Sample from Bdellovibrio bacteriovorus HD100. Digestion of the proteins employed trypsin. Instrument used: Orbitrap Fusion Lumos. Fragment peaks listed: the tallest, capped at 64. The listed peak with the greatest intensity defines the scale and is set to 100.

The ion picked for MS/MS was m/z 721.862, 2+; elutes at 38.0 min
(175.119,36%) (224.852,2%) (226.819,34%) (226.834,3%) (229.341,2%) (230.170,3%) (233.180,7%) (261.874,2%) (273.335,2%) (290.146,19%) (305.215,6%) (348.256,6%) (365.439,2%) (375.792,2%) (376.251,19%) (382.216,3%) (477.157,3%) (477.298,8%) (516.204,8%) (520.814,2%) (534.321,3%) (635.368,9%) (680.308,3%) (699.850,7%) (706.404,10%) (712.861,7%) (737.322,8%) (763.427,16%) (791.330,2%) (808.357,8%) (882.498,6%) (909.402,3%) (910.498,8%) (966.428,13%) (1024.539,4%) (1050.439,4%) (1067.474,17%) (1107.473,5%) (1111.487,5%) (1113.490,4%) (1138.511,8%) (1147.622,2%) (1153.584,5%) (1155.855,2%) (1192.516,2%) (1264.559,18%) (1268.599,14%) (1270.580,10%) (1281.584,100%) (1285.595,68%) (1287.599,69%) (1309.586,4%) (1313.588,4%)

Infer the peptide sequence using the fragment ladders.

The precursor appears at m/z 721.862 with charge 2+; its neutral mass is 1441.709 Da.

Take water plus a proton (19.018) as the start and read the y series from the C-terminus:
y1 175.119: +156.101 = R
y2 290.146: +115.027 = D
y ion 737.322: +447.176 = an open gap
y ion 808.357: +71.035 = A
y ion 909.402: +101.045 = T
y ion 966.428: +57.026 = G
y ion 1067.474: +101.046 = T
From the last y ion to the intact peptide (MH+): 375.24 = A with the terminal +304.21

b series, N-terminal residue first, counted from a proton (1.007):
b1 376.251: +375.244 = A with the terminal +304.21
b2 477.298: +101.047 = T
b3 534.321: +57.023 = G
b4 635.368: +101.047 = T
b5 706.404: +71.036 = A
b6 763.427: +57.023 = G
b7 910.498: +147.071 = F
b8 1024.539: +114.041 = N
b9 1153.584: +129.045 = E
b10 1268.599: +115.015 = D
Remainder from the last b ion to MH+ minus water: 156.11 = R

So the match is [+304.2071]-ATGTAGFNEDR, and its mass works out to 1441.712 Da.

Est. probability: 0.99
Fragment annotation: y(1) (175.119) | y(2) (290.146) | whole tag (305.215) | a(1) (348.256) | b(1) (376.251) | b(2) (477.298) | y(4)-NH3 (516.204) | b(3) (534.321) | b(4) (635.368) | b(5) (706.404) | p-H2O++ (712.861) | y(6) (737.322) | b(6) (763.427) | y(7)-NH3 (791.330) | y(7) (808.357) | a(7) (882.498) | y(8) (909.402) | b(7) (910.498) | y(9) (966.428) | b(8) (1024.539) | y(10)-NH3 (1050.439) | y(10) (1067.474) | b(9) (1153.584) | b(10) (1268.599)